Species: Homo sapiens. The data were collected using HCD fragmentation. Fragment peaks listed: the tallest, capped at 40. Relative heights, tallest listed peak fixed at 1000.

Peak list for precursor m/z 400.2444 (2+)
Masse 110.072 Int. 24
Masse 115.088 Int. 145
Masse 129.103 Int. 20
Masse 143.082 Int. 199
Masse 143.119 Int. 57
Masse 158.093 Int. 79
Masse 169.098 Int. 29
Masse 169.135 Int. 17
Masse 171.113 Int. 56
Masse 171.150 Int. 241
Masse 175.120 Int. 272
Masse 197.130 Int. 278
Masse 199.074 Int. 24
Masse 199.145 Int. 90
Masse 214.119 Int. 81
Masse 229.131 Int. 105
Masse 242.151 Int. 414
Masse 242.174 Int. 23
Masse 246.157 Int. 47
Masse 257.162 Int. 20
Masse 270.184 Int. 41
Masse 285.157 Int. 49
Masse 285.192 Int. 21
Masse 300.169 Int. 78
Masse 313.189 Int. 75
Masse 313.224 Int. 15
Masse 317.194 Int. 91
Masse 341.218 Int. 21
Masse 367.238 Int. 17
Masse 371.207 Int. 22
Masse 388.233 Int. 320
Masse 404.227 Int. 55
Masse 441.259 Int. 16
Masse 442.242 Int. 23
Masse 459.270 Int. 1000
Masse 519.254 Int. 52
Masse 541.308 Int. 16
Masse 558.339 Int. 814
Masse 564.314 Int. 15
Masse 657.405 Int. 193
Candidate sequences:
  AAVVAAAAR, near certain, 99%
Chemical formula: C34H62N12O10; Theoretical neutral mass: 798.4712 Da; Intensity explained: 88%; Bond coverage: 7 of 8; From protein: Pseudouridylate synthase TRUB1 (TRUB1, Q8WWH5); Residues the ladder does not order: none
Fragment ions:
ion	m/z
y1	175.120
y2	246.157
y3	317.194
y4	388.233
y5	459.270
y6	558.339
y7	657.405
b2	143.082
b3	242.151
b4	341.218
y1-NH3	158.093
y2-NH3	229.131
y3-NH3	300.169
y4-NH3	371.207
y5-NH3	442.242
y6-NH3	541.308
a2	115.088
a4	313.224
AV-CO internal	143.119
AV internal	171.113
VV-CO internal	171.150
VV internal	199.145
AAA internal	214.119
AVV internal	270.184
AAAA internal	285.157
VAAA internal	313.189